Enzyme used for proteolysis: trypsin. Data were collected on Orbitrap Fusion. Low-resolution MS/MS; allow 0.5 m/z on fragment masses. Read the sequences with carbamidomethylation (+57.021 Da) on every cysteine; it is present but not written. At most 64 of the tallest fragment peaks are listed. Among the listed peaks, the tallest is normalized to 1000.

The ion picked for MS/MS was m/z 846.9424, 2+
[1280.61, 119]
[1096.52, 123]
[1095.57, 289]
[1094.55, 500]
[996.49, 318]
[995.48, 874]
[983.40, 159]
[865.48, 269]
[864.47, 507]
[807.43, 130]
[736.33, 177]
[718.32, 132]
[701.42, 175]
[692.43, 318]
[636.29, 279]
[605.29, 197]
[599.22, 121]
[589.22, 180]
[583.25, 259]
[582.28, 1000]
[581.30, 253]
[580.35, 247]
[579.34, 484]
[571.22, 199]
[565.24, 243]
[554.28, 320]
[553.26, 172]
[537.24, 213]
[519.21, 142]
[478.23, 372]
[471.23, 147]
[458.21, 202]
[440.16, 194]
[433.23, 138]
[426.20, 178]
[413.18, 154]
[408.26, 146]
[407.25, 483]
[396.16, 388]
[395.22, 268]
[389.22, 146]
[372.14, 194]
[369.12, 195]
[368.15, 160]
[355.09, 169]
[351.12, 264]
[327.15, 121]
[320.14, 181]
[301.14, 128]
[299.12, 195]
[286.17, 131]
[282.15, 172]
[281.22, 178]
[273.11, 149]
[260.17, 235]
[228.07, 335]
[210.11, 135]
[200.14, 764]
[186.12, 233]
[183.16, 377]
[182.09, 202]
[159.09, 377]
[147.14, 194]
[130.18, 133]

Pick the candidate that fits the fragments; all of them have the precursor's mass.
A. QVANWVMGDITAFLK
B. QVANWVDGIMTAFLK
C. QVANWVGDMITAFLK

Select A (QVANWVMGDITAFLK). Matched fragment ions of the b and y series: 16 for A, 13 for B and 13 for C.

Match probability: 99%
Annotated peaks: y1 147.14 | y2 260.17 | y3 407.25 | y4 478.23 | y5 579.34 | y6 692.43 | y7 807.43 | y8 864.47 | y9 995.48 | y10 1094.55 | y11 1280.61 | b2 228.07 | b3 299.12 | b4 413.18 | b5 599.22 | y3-H2O 389.22 | b2-H2O 210.11 | b3-H2O 281.22 | b4-H2O 395.22 | b4-NH3 396.16 | b5-H2O 581.30 | b5-NH3 582.28 | b9-H2O 983.40 | a2 200.14 | a5 571.22 | imm W 159.09 | y3 M+1 408.26 | y5 M+1 580.35 | b5-NH3 M+1 583.25 | y8 M+1 865.48 | y9 M+1 996.49 | y10 M+1 1095.57